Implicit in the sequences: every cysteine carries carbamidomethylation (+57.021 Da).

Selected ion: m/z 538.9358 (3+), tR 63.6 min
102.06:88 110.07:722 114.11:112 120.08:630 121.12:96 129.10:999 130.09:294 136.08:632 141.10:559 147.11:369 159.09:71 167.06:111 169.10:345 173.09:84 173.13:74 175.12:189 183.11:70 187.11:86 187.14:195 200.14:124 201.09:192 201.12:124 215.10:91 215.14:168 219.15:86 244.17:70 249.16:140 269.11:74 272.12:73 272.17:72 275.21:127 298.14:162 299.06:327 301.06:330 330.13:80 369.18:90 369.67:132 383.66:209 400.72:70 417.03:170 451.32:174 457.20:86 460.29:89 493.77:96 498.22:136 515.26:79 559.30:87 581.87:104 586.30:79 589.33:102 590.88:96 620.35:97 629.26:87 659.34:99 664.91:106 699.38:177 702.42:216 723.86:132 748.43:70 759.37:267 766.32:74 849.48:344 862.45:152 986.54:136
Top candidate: PAEAEMHFLENAKK
Posterior probability: 99%
Competing matches: n/a
Modifications: none; Calculated mass: 1613.7872 Da; Matched intensity: 61%; Backbone bonds with an ion: 12 of 13; Species: Homo sapiens; Neutral mass: 1613.786 Da
Peak assignments: 129.10 (y1-H2O) | 110.07 (Imm-H) | 120.08 (Imm-F) | 141.10 (a2) | 147.11 (y1) | 169.10 (b2) | 849.48 (y7) | 130.09 (y1-NH3) | 759.37 (y13^2+) | 702.42 (y6) | 383.66 (b7^2+) | 201.09 (internal AE) | 298.14 (b3) | 498.22 (b5) | 986.54 (y8) | 723.86 (y12^2+) | 275.21 (y2) | 200.14 (internal AK) | 589.33 (y5) | 659.34 (y11^2+) | 493.77 (y8^2+) | 369.18 (b4) | 460.29 (y4) | 102.06 (Imm-E) | 629.26 (b6) | 559.30 (y9^2+) | 457.20 (b8^2+) | 173.09 (internal AE-CO) | 330.13 (internal EAE) | 269.11 (internal MH) | 766.32 (b7) | 272.12 (internal AEA)

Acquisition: Sample from Homo sapiens. Sample details: material: kidney tissue; method: LC-MS/MS, Q Exactive HF. MS/MS fragmentation: HCD.